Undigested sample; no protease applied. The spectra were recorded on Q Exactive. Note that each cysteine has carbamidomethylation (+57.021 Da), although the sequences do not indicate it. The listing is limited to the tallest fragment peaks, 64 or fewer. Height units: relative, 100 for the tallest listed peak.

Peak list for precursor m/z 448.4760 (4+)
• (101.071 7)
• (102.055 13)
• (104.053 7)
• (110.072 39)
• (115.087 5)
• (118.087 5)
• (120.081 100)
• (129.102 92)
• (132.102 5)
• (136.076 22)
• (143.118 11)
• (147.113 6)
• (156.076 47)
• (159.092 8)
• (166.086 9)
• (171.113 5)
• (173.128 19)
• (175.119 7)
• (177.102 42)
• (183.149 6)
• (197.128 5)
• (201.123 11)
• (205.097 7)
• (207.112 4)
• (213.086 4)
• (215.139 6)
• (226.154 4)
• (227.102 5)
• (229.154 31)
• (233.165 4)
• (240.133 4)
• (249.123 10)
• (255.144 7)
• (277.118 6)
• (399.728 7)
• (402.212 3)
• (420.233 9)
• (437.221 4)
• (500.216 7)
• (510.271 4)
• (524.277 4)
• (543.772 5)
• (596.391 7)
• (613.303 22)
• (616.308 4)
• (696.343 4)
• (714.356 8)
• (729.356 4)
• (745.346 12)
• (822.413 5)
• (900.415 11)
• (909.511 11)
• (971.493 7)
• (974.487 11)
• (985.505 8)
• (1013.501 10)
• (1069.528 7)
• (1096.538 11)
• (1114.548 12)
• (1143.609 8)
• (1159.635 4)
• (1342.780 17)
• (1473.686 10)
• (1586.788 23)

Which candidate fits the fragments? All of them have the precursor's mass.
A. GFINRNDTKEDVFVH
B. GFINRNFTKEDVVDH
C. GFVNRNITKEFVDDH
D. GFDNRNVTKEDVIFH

Option A: GFINRNDTKEDVFVH. b and y ions with a match: 10 for A, 4 for B, 4 for C and 3 for D.

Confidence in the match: 0.99
Fragment matches: 120.081 is imm. F, 156.076 is y1, 177.102 is a2, 110.072 is imm. H, 1586.788 is y13, 102.055 is imm. E, 745.346 is y6, 900.415 is b8-18, 974.487 is y8, 1473.686 is y12, 500.216 is int NRND, 255.144 is y2, 205.097 is b2, 616.308 is y5, 437.221 is y7^2+, 402.212 is y3